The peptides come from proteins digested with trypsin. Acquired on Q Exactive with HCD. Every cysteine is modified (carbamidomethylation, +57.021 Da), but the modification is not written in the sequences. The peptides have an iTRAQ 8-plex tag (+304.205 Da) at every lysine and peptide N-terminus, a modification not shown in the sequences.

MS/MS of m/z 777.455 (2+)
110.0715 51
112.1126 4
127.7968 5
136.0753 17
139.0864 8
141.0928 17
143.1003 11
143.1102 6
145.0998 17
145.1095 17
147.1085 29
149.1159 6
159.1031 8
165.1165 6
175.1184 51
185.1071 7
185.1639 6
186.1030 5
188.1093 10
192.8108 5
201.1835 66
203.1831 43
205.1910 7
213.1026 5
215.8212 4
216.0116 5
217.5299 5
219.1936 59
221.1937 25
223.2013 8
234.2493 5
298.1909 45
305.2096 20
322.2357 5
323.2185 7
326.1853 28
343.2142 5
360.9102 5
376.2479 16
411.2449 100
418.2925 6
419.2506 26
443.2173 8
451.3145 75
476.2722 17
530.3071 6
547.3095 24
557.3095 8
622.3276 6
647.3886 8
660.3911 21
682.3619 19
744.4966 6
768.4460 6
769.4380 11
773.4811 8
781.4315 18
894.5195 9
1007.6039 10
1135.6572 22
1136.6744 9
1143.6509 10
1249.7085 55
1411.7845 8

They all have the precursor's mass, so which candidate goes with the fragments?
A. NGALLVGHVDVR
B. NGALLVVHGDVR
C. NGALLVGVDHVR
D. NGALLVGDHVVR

C.

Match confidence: 0.99
Peak annotations:
- immonium H, 110.0715
- y(1), 175.1184
- cleaved tag, 305.2096
- y(3), 411.2449
- b(1), 419.2506
- b(2), 476.2722
- b(3), 547.3095
- b(4), 660.3911
- y(6), 682.3619
- precursor-H2O 2+, 768.4460
- b(5), 773.4811
- y(7), 781.4315
- y(8), 894.5195
- y(9), 1007.6039
- y(11), 1135.6572
- b(9), 1143.6509